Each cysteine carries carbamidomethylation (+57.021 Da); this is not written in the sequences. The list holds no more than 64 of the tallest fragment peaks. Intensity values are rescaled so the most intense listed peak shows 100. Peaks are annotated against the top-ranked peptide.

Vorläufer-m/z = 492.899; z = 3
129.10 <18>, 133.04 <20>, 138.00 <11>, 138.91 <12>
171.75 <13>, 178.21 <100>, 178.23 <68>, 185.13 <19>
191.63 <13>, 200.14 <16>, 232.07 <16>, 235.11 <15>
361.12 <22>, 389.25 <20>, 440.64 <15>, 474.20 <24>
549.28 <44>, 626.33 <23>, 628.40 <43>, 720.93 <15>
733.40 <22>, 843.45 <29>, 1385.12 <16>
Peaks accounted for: 129.10 y1-H2O+, 133.04 imm C(cam), 232.07 b2+, 361.12 b3+, 389.25 y2+, 474.20 b4+, 843.45 y6+
Ranked matches: {"ACELCPEEVK(+114.04)K": "confident"}
Modified residues: a diglycine remnant of ubiquitin on K10; Monoisotopic mass: 1475.6749 Da; Matched intensity: 25%; Bonds covered: 5 of 10; From protein: Isoform 2 of Ubiquitin carboxyl-terminal hydrolase 9X (USP9X, Q93008-3); Position in protein: 2470-2480; Species: Homo sapiens; Order not shown by the fragments: A1-C2, P6-V9, K10-K11

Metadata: Taxonomy: Homo sapiens. Experimental condition: strain: HEK293T; material: cells; extract: K-ε-GG ubiquitin remnant peptide enrichment. The enzyme used for digestion was trypsin. The measurements used Orbitrap Fusion Lumos as the mass spectrometer and HCD for fragmentation.